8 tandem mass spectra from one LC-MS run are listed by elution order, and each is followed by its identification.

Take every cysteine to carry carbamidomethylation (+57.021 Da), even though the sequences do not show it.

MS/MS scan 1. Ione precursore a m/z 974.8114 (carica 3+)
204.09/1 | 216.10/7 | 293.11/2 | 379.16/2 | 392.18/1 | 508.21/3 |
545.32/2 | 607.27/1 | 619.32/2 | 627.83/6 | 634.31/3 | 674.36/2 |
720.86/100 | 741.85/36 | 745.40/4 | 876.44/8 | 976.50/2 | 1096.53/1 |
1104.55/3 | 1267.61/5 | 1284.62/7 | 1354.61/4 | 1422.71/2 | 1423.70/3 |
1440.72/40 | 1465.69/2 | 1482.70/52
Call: [Acetyl]-PGTDLAKILSDMRSQYEVMAEQNRK
P(correct): 90%
Assignments:
| m/z | ion |
|---|---|
| 545.32 | y_4+ |
| 674.36 | y_5+ |
| 745.40 | y_6+ |
| 876.44 | y_7+ |
| 1104.55 | y_9+ |
| 1267.61 | y_10+ |
| 634.31 | y_10++ |
| 1482.70 | y_12+ |
| 741.85 | y_12++ |
| 1465.69 | y_12-NH3+ |
| 379.16 | SQY internal |
| 392.18 | YEV internal |
| 508.21 | SQYE internal |

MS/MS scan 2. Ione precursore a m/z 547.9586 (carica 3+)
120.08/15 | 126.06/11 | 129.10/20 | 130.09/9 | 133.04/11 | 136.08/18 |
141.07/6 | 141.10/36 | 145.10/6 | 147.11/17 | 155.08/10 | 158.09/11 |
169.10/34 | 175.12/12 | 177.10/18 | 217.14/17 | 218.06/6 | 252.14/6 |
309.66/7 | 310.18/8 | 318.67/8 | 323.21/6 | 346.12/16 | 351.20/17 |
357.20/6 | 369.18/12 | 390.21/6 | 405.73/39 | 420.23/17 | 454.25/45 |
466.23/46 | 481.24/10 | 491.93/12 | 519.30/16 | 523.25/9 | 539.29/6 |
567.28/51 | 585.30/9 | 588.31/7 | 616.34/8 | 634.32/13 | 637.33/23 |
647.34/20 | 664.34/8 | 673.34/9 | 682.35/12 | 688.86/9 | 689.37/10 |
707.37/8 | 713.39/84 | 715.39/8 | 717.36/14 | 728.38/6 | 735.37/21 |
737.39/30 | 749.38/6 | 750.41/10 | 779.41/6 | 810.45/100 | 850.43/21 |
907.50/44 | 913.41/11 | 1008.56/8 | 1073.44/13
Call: PAPPGVDTPPPSRPEK
P(correct): 99%
Assignments:
| m/z | ion |
|---|---|
| 147.11 | y_1+ |
| 616.34 | y_5+ |
| 713.39 | y_6+ |
| 357.20 | y_6++ |
| 810.45 | y_7+ |
| 405.73 | y_7++ |
| 907.50 | y_8+ |
| 454.25 | y_8++ |
| 1008.56 | y_9+ |
| 688.86 | y_13++ |
| 737.39 | y_14++ |
| 491.93 | y_14+++ |
| 169.10 | b_2+ |
| 420.23 | b_5+ |
| 519.30 | b_6+ |
| 634.32 | b_7+ |
| 735.37 | b_8+ |
| 129.10 | y_1-H2O+ |
| 130.09 | y_1-NH3+ |
| 728.38 | y_14-H2O++ |
| 717.36 | b_8-H2O+ |
| 141.10 | a_2+ |
| 707.37 | a_8+ |
| 155.08 | PG internal |
| 252.14 | PPG internal |
| 351.20 | PPGV internal |
| 369.18 | PGVD internal |
| 466.23 | PPGVD internal |
| 567.28 | PPGVDT internal |
| 664.34 | PPSRPE internal |
| 689.37 | y_13++ iso1 |

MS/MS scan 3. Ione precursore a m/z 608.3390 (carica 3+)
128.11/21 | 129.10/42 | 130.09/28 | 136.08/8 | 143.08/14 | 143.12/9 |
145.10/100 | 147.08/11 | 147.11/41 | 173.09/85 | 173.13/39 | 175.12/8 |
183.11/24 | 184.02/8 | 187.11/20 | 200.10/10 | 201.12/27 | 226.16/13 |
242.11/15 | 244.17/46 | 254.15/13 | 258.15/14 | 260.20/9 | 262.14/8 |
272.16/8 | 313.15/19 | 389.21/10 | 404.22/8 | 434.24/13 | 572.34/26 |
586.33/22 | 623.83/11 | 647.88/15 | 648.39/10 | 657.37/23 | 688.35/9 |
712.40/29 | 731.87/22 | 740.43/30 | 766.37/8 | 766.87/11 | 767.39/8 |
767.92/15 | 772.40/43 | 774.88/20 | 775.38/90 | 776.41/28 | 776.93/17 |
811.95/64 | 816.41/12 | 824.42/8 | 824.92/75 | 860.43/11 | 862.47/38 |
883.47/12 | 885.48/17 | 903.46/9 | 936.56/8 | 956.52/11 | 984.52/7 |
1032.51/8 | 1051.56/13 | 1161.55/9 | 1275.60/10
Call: VTAQETTRPVPAPTNLK
P(correct): 99%
Assignments:
| m/z | ion |
|---|---|
| 147.11 | y_1+ |
| 260.20 | y_2+ |
| 572.34 | y_5+ |
| 740.43 | y_7+ |
| 936.56 | y_9+ |
| 647.88 | y_12++ |
| 712.40 | y_13++ |
| 811.95 | y_15++ |
| 862.47 | y_16++ |
| 201.12 | b_2+ |
| 272.16 | b_3+ |
| 984.52 | b_9+ |
| 129.10 | y_1-H2O+ |
| 130.09 | y_1-NH3+ |
| 767.92 | y_14-NH3++ |
| 183.11 | b_2-H2O+ |
| 254.15 | b_3-H2O+ |
| 173.13 | a_2+ |
| 244.17 | a_3+ |
| 956.52 | a_9+ |
| 313.15 | PTN internal |

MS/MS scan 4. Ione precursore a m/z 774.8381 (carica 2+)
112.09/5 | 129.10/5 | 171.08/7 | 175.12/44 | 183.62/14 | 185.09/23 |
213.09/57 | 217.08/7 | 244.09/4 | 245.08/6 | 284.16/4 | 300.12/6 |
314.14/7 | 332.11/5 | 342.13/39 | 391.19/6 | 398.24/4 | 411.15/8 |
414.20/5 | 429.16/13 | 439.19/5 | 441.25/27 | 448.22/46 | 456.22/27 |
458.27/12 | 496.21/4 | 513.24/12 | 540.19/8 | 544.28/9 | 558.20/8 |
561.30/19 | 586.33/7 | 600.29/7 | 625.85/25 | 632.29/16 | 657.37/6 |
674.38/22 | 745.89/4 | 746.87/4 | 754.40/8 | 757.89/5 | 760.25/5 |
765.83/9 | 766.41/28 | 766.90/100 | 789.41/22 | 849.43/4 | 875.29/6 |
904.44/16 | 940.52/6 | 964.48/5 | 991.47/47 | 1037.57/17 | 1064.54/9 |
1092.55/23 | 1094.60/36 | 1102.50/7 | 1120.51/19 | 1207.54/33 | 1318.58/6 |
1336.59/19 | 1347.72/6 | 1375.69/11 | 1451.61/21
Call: PDESESDDLIGSER
P(correct): 99%
Assignments:
| m/z | ion |
|---|---|
| 175.12 | y_1+ |
| 391.19 | y_3+ |
| 448.22 | y_4+ |
| 561.30 | y_5+ |
| 674.38 | y_6+ |
| 789.41 | y_7+ |
| 904.44 | y_8+ |
| 991.47 | y_9+ |
| 1120.51 | y_10+ |
| 1207.54 | y_11+ |
| 1336.59 | y_12+ |
| 1451.61 | y_13+ |
| 213.09 | b_2+ |
| 342.13 | b_3+ |
| 429.16 | b_4+ |
| 558.20 | b_5+ |
| 875.29 | b_8+ |
| 1102.50 | y_10-H2O+ |
| 1318.58 | y_12-H2O+ |
| 411.15 | b_4-H2O+ |
| 540.19 | b_5-H2O+ |
| 185.09 | a_2+ |
| 314.14 | a_3+ |
| 765.83 | prec-H2O++ |
| 217.08 | ES internal |
| 245.08 | DE internal |
| 332.11 | DES internal |
| 112.09 | immonium R-NH3 |

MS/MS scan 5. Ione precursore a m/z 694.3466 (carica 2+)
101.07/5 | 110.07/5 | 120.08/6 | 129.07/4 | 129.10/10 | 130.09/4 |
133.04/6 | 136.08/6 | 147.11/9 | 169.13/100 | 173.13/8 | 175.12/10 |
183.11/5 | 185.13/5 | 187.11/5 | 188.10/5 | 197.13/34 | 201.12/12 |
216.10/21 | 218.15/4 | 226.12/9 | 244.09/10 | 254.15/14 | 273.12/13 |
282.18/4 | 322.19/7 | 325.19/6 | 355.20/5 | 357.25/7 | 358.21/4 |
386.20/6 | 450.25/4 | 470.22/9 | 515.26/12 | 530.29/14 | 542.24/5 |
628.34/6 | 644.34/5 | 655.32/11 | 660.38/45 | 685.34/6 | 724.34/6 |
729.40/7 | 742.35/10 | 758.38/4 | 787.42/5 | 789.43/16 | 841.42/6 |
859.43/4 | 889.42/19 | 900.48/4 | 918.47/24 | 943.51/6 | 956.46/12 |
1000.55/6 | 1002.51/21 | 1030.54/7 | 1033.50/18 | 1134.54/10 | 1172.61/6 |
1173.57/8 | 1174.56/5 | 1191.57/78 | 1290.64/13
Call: PVGTDEEPLQFR
P(correct): 99%
Assignments:
| m/z | ion |
|---|---|
| 175.12 | y_1+ |
| 322.19 | y_2+ |
| 450.25 | y_3+ |
| 660.38 | y_5+ |
| 789.43 | y_6+ |
| 918.47 | y_7+ |
| 1033.50 | y_8+ |
| 1134.54 | y_9+ |
| 1191.57 | y_10+ |
| 1290.64 | y_11+ |
| 197.13 | b_2+ |
| 254.15 | b_3+ |
| 355.20 | b_4+ |
| 470.22 | b_5+ |
| 169.13 | a_2+ |
| 685.34 | prec-H2O++ |
| 101.07 | immonium Q |
| 120.08 | immonium F |

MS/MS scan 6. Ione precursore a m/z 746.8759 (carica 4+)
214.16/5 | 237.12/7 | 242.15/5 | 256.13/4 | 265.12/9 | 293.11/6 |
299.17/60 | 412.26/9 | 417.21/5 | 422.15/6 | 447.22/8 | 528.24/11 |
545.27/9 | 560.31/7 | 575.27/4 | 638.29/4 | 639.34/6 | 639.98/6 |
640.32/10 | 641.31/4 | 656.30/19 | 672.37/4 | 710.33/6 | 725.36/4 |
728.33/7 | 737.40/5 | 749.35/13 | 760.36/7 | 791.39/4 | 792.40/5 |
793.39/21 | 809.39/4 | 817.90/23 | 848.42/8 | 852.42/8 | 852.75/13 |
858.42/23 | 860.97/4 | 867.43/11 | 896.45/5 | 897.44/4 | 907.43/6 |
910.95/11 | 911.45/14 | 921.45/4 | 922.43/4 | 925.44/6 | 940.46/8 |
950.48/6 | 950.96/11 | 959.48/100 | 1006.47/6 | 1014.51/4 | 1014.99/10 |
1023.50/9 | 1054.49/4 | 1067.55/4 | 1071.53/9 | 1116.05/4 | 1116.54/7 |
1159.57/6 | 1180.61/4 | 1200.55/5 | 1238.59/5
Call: GIQLPGTSGQQPSVGQQMIFEEHGFRR
P(correct): 90%
Assignments:
| m/z | ion |
|---|---|
| 672.37 | y_5+ |
| 725.36 | y_11++ |
| 817.90 | y_13++ |
| 867.43 | y_14++ |
| 910.95 | y_15++ |
| 959.48 | y_16++ |
| 639.98 | y_16+++ |
| 1023.50 | y_17++ |
| 1116.05 | y_19++ |
| 1159.57 | y_20++ |
| 1238.59 | y_22++ |
| 858.42 | y_23+++ |
| 299.17 | b_3+ |
| 412.26 | b_4+ |
| 1067.55 | b_11+ |
| 809.39 | y_13-NH3++ |
| 950.48 | y_16-H2O++ |
| 950.96 | y_16-NH3++ |
| 1014.51 | y_17-H2O++ |
| 1014.99 | y_17-NH3++ |
| 737.40 | b_8-NH3+ |
| 214.16 | IQ-CO internal |
| 242.15 | IQ internal |
| 256.13 | PGT internal |
| 528.24 | PGTSGQ internal |
| 911.45 | y_15++ iso1 |
| 1116.54 | y_19++ iso1 |

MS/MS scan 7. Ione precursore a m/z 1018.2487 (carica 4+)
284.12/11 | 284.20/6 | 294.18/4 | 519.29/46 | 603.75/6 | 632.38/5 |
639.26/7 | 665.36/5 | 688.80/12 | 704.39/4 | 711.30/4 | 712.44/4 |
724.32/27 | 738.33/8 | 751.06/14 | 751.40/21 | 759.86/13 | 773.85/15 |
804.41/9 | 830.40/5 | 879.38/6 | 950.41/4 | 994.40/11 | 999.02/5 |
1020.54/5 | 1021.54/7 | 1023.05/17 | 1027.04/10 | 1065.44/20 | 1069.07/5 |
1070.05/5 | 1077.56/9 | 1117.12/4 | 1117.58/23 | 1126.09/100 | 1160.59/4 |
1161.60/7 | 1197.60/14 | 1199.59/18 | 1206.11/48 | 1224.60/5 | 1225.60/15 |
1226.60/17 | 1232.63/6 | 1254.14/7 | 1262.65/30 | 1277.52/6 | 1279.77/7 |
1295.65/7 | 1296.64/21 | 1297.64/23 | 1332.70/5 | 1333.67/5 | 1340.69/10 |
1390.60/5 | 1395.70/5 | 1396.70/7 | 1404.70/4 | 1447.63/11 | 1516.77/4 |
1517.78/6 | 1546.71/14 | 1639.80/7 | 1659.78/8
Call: APDAGGCLHADPDLGVLCPTGCQLQEALLQQERPIRN
P(correct): 90%
Assignments:
| m/z | ion |
|---|---|
| 1027.04 | y_17++ |
| 1077.56 | y_18++ |
| 1126.09 | y_19++ |
| 751.06 | y_19+++ |
| 1206.11 | y_20++ |
| 804.41 | y_20+++ |
| 1262.65 | y_21++ |
| 1340.69 | y_23++ |
| 284.12 | b_3+ |
| 879.38 | b_9+ |
| 950.41 | b_10+ |
| 1065.44 | b_11+ |
| 1277.52 | b_13+ |
| 639.26 | b_13++ |
| 1390.60 | b_14+ |
| 1447.63 | b_15+ |
| 724.32 | b_15++ |
| 1546.71 | b_16+ |
| 773.85 | b_16++ |
| 1659.78 | b_17+ |
| 830.40 | b_17++ |
| 1117.58 | y_19-NH3++ |
| 1197.60 | y_20-NH3++ |
| 1254.14 | y_21-NH3++ |
| 751.40 | y_19+++ iso1 |

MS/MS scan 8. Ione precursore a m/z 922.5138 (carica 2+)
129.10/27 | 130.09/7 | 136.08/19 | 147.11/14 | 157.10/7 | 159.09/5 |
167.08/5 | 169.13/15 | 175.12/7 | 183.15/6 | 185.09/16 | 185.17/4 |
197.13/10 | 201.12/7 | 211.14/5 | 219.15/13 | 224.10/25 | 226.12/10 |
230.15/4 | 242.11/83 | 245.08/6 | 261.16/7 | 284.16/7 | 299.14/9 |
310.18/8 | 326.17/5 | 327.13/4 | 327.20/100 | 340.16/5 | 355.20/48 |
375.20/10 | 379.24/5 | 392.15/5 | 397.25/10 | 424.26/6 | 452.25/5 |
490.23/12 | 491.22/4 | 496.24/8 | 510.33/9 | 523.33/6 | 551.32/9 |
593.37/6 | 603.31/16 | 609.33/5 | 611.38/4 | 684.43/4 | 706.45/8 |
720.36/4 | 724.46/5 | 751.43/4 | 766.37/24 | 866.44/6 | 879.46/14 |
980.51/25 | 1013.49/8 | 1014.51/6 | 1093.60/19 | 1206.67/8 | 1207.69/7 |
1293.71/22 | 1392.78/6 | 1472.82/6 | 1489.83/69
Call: PSGLPVSLLTLYLDNNK
P(correct): 99%
Assignments:
| m/z | ion |
|---|---|
| 147.11 | y_1+ |
| 261.16 | y_2+ |
| 375.20 | y_3+ |
| 490.23 | y_4+ |
| 603.31 | y_5+ |
| 766.37 | y_6+ |
| 879.46 | y_7+ |
| 980.51 | y_8+ |
| 1093.60 | y_9+ |
| 1206.67 | y_10+ |
| 1293.71 | y_11+ |
| 1392.78 | y_12+ |
| 1489.83 | y_13+ |
| 185.09 | b_2+ |
| 242.11 | b_3+ |
| 355.20 | b_4+ |
| 452.25 | b_5+ |
| 551.32 | b_6+ |
| 751.43 | b_8+ |
| 129.10 | y_1-H2O+ |
| 130.09 | y_1-NH3+ |
| 1472.82 | y_13-NH3+ |
| 167.08 | b_2-H2O+ |
| 224.10 | b_3-H2O+ |
| 157.10 | a_2+ |
| 327.20 | a_4+ |
| 424.26 | a_5+ |
| 523.33 | a_6+ |
| 169.13 | PV-CO internal |
| 183.15 | LP-CO internal |
| 197.13 | PV internal |
| 201.12 | SL internal |
| 211.14 | LP internal |
| 284.16 | PVS internal |
| 397.25 | LPVS internal |
| 510.33 | PVSLL internal |
| 611.38 | PVSLLT internal |
| 136.08 | immonium Y |

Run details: organism=Homo sapiens. Experimental condition: material: high-grade serous ovarian tumour tissue; clinical group: high-grade serous ovarian cancer. Fragmentation was carried out by HCD.